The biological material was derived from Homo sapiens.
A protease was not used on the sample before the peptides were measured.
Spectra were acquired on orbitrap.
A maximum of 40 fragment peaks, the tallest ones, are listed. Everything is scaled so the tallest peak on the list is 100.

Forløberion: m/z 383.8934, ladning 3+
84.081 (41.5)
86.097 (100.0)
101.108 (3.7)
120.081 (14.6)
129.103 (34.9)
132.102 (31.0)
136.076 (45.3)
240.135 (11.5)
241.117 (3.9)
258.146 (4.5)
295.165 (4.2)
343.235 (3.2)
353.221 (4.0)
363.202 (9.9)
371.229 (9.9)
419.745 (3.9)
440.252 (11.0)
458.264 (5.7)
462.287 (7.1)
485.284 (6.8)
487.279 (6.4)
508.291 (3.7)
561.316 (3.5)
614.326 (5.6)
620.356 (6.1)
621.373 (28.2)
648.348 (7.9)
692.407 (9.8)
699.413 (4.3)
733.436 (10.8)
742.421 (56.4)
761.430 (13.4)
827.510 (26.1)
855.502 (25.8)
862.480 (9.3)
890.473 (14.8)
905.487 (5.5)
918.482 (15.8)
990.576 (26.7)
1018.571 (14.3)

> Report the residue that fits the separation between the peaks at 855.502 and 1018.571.
The separation is 163.069, consistent with tyrosine (Y) at residue mass 163.063.

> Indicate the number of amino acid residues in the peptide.
The peptide has 10 residues.

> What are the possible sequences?
#1 KEISAGRIYI [99%]

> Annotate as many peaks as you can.
84.08,immonium K-NH3
86.10,immonium L/I
101.11,a1
132.10,y1
136.08,immonium Y
240.14,b2-H2O
241.12,b2-NH3
258.15,b2
295.17,y2
343.24,a3
353.22,b3-H2O
363.20,b7-NH3 2+
371.23,b3
419.75,b8-NH3 2+
440.25,b4-H2O
458.26,b4
621.37,y5
692.41,y6
742.42,b7
761.43,y7-H2O
827.51,a8
855.50,b8
990.58,a9
1018.57,b9

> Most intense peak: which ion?
m/z 86.097 is assigned as immonium L/I, that is, the immonium ion of leucine or isoleucine.

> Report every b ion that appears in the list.
b2, b3, b4, b7, b8 and b9.

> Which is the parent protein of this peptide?
Receptor tyrosine-protein kinase erbB-3 (ERBB3, P21860), residues 447 to 456.

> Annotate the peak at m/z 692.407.
Assignment for m/z 692.407: y6, i.e. the last 6 residues (AGRIYI), charge 1+.